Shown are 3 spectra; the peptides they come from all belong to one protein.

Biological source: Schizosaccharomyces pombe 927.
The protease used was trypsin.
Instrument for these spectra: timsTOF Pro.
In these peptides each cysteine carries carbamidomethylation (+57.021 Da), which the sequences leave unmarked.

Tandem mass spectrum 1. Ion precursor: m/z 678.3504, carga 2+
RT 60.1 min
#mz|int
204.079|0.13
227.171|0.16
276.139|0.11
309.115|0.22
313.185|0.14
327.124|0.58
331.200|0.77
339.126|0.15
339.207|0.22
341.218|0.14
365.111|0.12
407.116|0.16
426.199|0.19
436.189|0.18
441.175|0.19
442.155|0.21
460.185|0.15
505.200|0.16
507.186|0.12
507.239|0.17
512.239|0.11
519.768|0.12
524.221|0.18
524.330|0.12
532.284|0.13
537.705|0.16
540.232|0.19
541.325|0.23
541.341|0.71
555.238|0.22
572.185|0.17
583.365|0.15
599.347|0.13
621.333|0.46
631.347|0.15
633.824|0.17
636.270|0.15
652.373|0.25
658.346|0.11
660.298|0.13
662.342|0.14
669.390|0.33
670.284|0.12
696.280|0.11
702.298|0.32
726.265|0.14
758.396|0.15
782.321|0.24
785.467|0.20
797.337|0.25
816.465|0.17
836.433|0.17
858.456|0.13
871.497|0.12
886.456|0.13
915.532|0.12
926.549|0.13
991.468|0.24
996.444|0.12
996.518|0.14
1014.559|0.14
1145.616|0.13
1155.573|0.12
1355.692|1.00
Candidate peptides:
1. NPNDVFQPLPSK (99%)
Peak labels: 331.20 -> y3 | 541.34 -> y5 | 669.39 -> y6 | 816.47 -> y7 | 915.53 -> y8 | 621.33 -> y11(2+) | 441.18 -> b4 | 313.19 -> y3-18 | 652.37 -> y6-17 | 670.28 -> b6-17 | 339.21 -> int(QPL) | 426.20 -> int(PNDV)

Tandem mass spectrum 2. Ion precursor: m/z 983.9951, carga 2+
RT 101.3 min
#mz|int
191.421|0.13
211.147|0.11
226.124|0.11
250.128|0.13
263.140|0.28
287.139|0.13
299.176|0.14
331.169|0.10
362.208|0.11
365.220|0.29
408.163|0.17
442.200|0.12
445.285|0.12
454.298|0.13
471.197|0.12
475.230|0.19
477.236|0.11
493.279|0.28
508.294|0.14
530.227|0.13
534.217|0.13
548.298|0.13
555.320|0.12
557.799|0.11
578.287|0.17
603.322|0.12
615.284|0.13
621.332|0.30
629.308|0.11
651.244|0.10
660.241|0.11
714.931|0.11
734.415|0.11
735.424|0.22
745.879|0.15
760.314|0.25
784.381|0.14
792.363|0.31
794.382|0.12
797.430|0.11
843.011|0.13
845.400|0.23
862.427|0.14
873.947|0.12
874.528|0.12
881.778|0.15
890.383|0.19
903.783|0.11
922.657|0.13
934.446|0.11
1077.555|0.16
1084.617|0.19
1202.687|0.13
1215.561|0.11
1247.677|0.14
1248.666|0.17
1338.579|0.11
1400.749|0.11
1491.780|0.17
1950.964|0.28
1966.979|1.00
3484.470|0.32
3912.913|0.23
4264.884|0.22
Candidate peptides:
1. YVVDENGLDDLIQQAFK (99%)
Peak labels: 365.22 -> y3 | 493.28 -> y4 | 621.33 -> y5 | 734.42 -> y6 | 1077.56 -> y9 | 1247.68 -> y11 | 745.88 -> y13(2+) | 263.14 -> b2 | 362.21 -> b3 | 477.24 -> b4 | 794.38 -> y14-18(2+) | 760.31 -> b7-17 | 1215.56 -> b11-18 | 1966.98 -> prec | 475.23 -> int(QQAF)

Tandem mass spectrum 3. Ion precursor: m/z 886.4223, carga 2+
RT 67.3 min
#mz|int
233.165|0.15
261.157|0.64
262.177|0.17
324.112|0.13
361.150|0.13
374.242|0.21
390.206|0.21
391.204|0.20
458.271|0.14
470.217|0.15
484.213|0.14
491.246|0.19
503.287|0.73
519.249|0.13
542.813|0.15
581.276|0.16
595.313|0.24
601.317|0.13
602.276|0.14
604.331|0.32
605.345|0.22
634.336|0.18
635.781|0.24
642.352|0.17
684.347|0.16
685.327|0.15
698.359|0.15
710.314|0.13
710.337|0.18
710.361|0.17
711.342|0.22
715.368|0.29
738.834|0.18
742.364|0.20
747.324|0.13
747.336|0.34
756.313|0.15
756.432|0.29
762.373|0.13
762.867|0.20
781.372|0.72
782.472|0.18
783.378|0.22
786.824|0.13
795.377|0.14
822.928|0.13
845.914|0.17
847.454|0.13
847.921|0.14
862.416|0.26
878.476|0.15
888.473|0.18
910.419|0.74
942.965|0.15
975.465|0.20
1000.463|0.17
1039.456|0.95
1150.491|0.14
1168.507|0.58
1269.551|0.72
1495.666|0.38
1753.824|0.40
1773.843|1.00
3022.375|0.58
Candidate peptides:
1. LFIETEEEADM(ox)TSIK (99%)
Peak labels: 595.31 -> y5 | 710.34 -> y6 | 781.37 -> y7 | 910.42 -> y8 | 1039.46 -> y9 | 1168.51 -> y10 | 1269.55 -> y11 | 261.16 -> b2 | 374.24 -> b3 | 503.29 -> b4 | 604.33 -> b5 | 862.42 -> b7 | 975.47 -> y9-64 | 1150.49 -> y10-18 | 747.34 -> y13-18(2+) | 715.37 -> b6-18 | 233.17 -> a2 | 491.25 -> int(FIET)

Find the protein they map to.
Small ribosomal subunit protein mS26 (SPBC19F8.05, O60169).

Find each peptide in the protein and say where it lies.
YVVDENGLDDLIQQAFK (143-159), NPNDVFQPLPSK (160-171), LFIETEEEADMTSIK (179-193).

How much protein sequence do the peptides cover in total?
20% of the sequence (44 out of 218 residues).